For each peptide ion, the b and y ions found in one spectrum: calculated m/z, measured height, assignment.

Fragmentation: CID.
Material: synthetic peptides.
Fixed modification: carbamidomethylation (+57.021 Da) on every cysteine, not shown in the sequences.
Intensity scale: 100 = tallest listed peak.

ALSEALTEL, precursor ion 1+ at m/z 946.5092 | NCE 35
815.4146 : 100 [b8]
686.3719 : 43 [b7]
585.3243 : 34 [b6]
472.2402 : 14 [b5]
762.3880 : 10 [y7]
546.3134 : 8 [y5]
475.2762 : 5 [y4]
675.3560 : 4 [y6]
401.2031 : 3 [b4]
362.1922 : 2 [y3]
875.4720 : 1 [y8]

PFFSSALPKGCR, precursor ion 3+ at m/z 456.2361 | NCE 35
561.7899 : 100 [y10++]
635.3240 : 38 [y11++]
245.1284 : 13 [b2]
488.2556 : 13 [y9++]
488.2686 : 13 [b9++]
617.3188 : 12 [y5]
309.1630 : 9 [y5++]
392.1711 : 6 [y3]
392.1969 : 6 [b3]
637.2980 : 4 [b6]
444.7396 : 3 [y8++]
520.2661 : 2 [y4]
365.7051 : 1 [y6++]
401.2236 : 1 [y7++]
750.3821 : 1 [b7]
730.4028 : 1 [y6]
479.2289 : 1 [b4]
566.2609 : 1 [b5]
975.5040 : 1 [y9]
975.5298 : 1 [b9]
260.6367 : 1 [y4++]
888.4720 : 1 [y8]
175.1190 : 1 [y1]
801.4399 : 1 [y7]
596.7946 : 1 [b11++]
847.4349 : 1 [b8]
516.7793 : 1 [b10++]

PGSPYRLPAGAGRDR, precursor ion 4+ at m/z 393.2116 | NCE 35
491.5954 : 100 [y14+++]
472.5883 : 30 [y13+++]
443.5776 : 29 [y12+++]
400.2121 : 4 [y8++]
411.2267 : 3 [y11+++]
155.0815 : 3 [b2]
175.1190 : 3 [y1]
465.9091 : 2 [b14+++]
456.7541 : 2 [y9++]
242.1135 : 2 [b3]
267.1438 : 1 [y8+++]
329.6690 : 1 [b6++]
351.6857 : 1 [y7++]
498.7667 : 1 [b10++]
386.2110 : 1 [b7++]
356.8722 : 1 [y10+++]
316.1672 : 1 [y6++]
664.8627 : 1 [y12++]
290.1459 : 1 [y2]
427.5668 : 1 [b13+++]
631.3270 : 1 [y6]
287.6564 : 1 [y5++]
470.2560 : 1 [b9++]
503.2685 : 1 [y4]
339.1663 : 1 [b4]
640.8466 : 1 [b13++]
434.7374 : 1 [b8++]
502.2296 : 1 [b5]
771.4148 : 1 [b7]
534.2853 : 1 [b11++]
252.1379 : 1 [y4++]
616.3364 : 1 [y11++]
446.2470 : 1 [y3]
304.8385 : 1 [y9+++]
698.3600 : 1 [b14++]
211.1139 : 1 [y6+++]
574.3056 : 1 [y5]
702.3641 : 1 [y7]
234.7929 : 1 [y7+++]
799.4169 : 1 [y8]
708.3787 : 1 [y13++]
996.5261 : 1 [b10]
168.4277 : 1 [y4+++]

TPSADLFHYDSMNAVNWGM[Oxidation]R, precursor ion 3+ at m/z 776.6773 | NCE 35
679.2980 : 100 [y5]
740.3141 : 51 [b13++]
825.3669 : 41 [b15++]
565.2551 : 32 [y4]
882.3883 : 26 [b16++]
963.4465 : 25 [y8]
849.4036 : 24 [y7]
986.4274 : 21 [y16++]
732.3563 : 18 [b7]
574.2563 : 16 [b10++]
379.1758 : 14 [y3]
617.7724 : 14 [b11++]
683.2926 : 12 [b12++]
869.4152 : 11 [b8]
928.9140 : 10 [y15++]
1021.9460 : 9 [y17++]
730.3083 : 9 [y12++]
1181.5190 : 7 [y10]
482.2269 : 6 [y8++]
1234.5375 : 5 [b11]
1147.5055 : 5 [b10]
435.2112 : 5 [b8++]
472.2038 : 5 [b5]
389.6869 : 5 [y6++]
1365.5780 : 5 [b12]
1032.4785 : 5 [b9]
1296.5460 : 4 [y11]
585.2878 : 4 [b6]
591.2631 : 3 [y10++]
1094.4869 : 3 [y9]
547.7471 : 3 [y9++]
357.1768 : 2 [b4]
340.1527 : 2 [y5++]
1003.9387 : 2 [b18++]
425.2054 : 2 [y7++]
1550.6580 : 2 [b14]
1113.9884 : 2 [y19++]
516.7429 : 2 [b9++]
322.1544 : 2 [y2]
1479.6208 : 2 [b13]
1649.7264 : 1 [b15]
286.1397 : 1 [b3]
1459.6093 : 1 [y12]
283.1312 : 1 [y4++]
775.8326 : 1 [b14++]
778.3665 : 1 [y6]
1596.6682 : 1 [y13]
1763.7694 : 1 [b16]